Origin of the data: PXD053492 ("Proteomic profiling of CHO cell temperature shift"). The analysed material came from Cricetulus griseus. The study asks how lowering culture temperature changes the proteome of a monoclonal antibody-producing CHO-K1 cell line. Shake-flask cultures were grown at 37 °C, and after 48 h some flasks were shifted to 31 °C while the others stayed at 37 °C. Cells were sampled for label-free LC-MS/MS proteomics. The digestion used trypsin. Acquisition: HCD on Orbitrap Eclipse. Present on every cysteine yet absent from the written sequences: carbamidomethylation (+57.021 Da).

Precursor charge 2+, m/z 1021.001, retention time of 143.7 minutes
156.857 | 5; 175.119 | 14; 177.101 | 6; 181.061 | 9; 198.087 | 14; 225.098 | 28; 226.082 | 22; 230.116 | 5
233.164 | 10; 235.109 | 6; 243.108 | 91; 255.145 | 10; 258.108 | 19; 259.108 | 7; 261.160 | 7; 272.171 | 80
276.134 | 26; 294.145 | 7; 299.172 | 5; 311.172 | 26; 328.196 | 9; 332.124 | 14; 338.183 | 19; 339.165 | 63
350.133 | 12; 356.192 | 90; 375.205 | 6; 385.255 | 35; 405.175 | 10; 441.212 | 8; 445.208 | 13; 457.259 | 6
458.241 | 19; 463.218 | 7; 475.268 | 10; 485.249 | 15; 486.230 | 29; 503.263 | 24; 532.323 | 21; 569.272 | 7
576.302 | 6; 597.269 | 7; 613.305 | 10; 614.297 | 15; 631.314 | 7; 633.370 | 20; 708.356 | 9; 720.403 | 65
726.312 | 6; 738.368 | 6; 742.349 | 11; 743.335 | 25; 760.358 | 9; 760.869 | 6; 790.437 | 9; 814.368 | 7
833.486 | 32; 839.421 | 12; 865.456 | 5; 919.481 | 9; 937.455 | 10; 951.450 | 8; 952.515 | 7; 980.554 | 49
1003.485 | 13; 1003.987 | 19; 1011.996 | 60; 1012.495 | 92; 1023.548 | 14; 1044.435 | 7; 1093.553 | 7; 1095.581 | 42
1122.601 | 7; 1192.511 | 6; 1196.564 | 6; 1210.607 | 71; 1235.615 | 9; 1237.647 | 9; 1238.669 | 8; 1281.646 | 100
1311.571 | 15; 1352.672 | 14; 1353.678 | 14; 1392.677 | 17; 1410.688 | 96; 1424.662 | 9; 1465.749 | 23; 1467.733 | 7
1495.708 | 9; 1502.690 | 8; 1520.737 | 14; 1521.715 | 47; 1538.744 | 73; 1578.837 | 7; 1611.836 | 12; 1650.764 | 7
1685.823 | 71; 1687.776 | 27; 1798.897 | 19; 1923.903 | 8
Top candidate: QNLFQEADDFLSTFLPR, 0.99
Mods: none
Monoisotopic mass: 2039.9953 Da
Share of listed intensity explained: 75%
Bonds covered: 15 of 16
Protein's organism: Cricetulus griseus
Precursor neutral mass: 2039.987 Da
Matched peaks:
* 1281.646 = y(11)
* 1410.688 = y(12)
* 1012.495 = p-NH3++
* 243.108 = b(2)
* 356.192 = b(3)
* 272.171 = y(2)
* 1538.744 = y(13)
* 1685.823 = y(14)
* 1210.607 = y(10)
* 720.403 = y(6)
* 339.165 = b(3)-NH3
* 1011.996 = p-H2O++
* 980.554 = y(8)
* 1521.715 = y(13)-NH3
* 1095.581 = y(9)
* 385.255 = y(3)
* 833.486 = y(7)
* 486.230 = b(4)-NH3
* 225.098 = b(2)-H2O
* 276.134 = int FQ
* 743.335 = b(6)-NH3
* 503.263 = b(4)
* 226.082 = b(2)-NH3
* 532.323 = y(4)
* 633.370 = y(5)
* 258.108 = int QE
* 338.183 = b(3)-H2O
* 1798.897 = y(15)
* 1392.677 = y(12)-H2O
* 485.249 = b(4)-H2O
* 614.297 = b(5)-NH3
* 1520.737 = y(13)-H2O
* 175.119 = y(1)
* 742.349 = b(6)-H2O
* 475.268 = a(4)
* 233.164 = int LF-CO
* 255.145 = y(2)-NH3
* 613.305 = b(5)-H2O
* 405.175 = int FQE
* 328.196 = a(3)
* 760.358 = b(6)
* 631.314 = b(5)
* 261.160 = int LF
* 814.368 = b(7)-NH3
* 375.205 = int NLF
* 760.869 = y(13)-H2O++
Probably mixed in: DFSLILDDVAITELSFSR, 2+, precursor 1021.02. Ions: b(3) 350.133, b(4) 463.218, b(5) 576.302, y(7) 839.421, y(9) 1023.548, y(11) 1237.647, y(12) 1352.672, y(13) 1465.749, y(14) 1578.837